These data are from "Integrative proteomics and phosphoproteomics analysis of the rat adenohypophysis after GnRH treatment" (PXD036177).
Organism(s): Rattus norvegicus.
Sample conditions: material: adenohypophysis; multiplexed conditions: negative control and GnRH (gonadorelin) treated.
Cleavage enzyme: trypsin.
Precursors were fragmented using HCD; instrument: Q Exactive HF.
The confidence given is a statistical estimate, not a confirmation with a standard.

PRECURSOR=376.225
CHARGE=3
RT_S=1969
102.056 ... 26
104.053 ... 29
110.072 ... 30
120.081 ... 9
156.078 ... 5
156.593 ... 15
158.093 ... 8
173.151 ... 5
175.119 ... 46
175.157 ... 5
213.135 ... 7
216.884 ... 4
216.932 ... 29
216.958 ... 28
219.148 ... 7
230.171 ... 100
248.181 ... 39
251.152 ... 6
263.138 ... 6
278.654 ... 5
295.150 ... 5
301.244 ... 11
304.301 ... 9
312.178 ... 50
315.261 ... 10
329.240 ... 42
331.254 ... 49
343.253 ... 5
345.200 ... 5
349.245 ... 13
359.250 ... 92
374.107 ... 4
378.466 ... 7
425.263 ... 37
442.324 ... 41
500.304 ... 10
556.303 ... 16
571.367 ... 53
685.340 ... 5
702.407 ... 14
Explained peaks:
175.119 → y1
312.178 → y2
156.593 → y2(2+)
425.263 → y3
213.135 → y3(2+)
556.303 → y4
278.654 → y4(2+)
685.340 → y5
329.240 → b1
442.324 → b2
571.367 → b3
702.407 → b4
158.093 → y1-NH3
295.150 → y2-NH3
301.244 → a1
251.152 → internal-LH
102.056 → immonium E
104.053 → immonium M
110.072 → immonium H
230.171 → cleaved tag
Peptide call: (tmt)-VIEMLHR (confidence 99%)
Modified residues: a TMT 6/10/11-plex tag on the N-terminus; Explained intensity: 62%; Cleavages seen: 6 of 6; Protein's organism: Rattus norvegicus; Observed mass: 1125.653 Da; Stretches of unproven order: none